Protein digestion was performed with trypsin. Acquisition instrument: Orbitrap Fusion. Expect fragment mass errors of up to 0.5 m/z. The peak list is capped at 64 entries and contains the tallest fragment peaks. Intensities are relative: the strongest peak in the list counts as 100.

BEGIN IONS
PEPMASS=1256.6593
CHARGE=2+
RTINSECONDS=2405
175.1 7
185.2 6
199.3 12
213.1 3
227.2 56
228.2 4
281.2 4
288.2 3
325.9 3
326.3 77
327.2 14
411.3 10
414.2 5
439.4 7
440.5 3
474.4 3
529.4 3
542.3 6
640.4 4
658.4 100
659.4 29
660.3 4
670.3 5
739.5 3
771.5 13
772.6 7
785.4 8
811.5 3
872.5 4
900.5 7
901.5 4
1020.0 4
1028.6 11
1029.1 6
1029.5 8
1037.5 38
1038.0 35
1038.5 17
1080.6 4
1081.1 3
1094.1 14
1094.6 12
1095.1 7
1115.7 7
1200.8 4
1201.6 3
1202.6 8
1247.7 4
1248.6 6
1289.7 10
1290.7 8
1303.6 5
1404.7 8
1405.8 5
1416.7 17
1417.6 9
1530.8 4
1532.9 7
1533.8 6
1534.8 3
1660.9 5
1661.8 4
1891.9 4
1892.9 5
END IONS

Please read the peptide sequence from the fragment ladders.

Charge 2+ and m/z 1256.6593 put the neutral mass of the precursor at 2511.304 Da.

y series read C-terminus first; origin at water plus a proton (19.018):
y1 175.1: +156.1 = R
y2 288.2: +113.1 = L/I
y3 474.4: +186.2 = W
y5 658.4: +184.0 = a mass that would fit A + L/I, or P + S
y6 771.5: +113.1 = L/I
y7 900.5: +129.0 = E
y8 1028.6: +128.1 = K/Q
y9 1115.7: +87.1 = S
y10 1202.6: +86.9 = S
y11 1289.7: +87.1 = S
y12 1404.7: +115.0 = D
y13 1532.9: +128.2 = K/Q
y14 1660.9: +128.0 = K/Q
Mass difference, last y ion to MH+: 851.4 = a stretch that the mass alone does not identify

b series from the N-terminal end, starting value H+ (1.007):
b2 227.2: +226.2 = a mass that would fit E + P, or L/I + L/I
b3 326.3: +99.1 = V
b4 439.4: +113.1 = L/I

Across the two ladders, b 439.4 to the complement of y 1660.9: 413.0 = a stretch that the mass alone does not identify

These steps get as far as [gap 226.2]VL[gap 413.0](K/Q)(K/Q)DSSS(K/Q)EL[gap 184.0]WLR, leaving the gaps open. L is written for L/I.

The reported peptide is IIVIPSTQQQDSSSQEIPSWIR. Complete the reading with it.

II weighs 226.168, for the gap of 226.2.
PSTQ weighs 413.191, for the gap of 413.0.
PS weighs 184.085, for the gap of 184.0.
Total: 2511.297 Da calculated, 2511.304 Da from the precursor.

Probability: 99%
Ion assignments: 175.1 (y1) | 288.2 (y2) | 474.4 (y3) | 658.4 (y5) | 771.5 (y6) | 900.5 (y7) | 1028.6 (y8) | 1115.7 (y9) | 1202.6 (y10) | 1289.7 (y11) | 1404.7 (y12) | 1532.9 (y13) | 1660.9 (y14) | 1037.5 (y18++) | 1094.1 (y19++) | 227.2 (b2) | 326.3 (b3) | 439.4 (b4) | 640.4 (y5-H2O) | 199.3 (a2) | 411.3 (a4) | 1080.6 (a10) | 1247.7 (precursor-H2O++) | 659.4 (y5 isotope) | 772.6 (y6 isotope) | 901.5 (y7 isotope) | 1290.7 (y11 isotope) | 1405.8 (y12 isotope) | 1533.8 (y13 isotope) | 1661.8 (y14 isotope)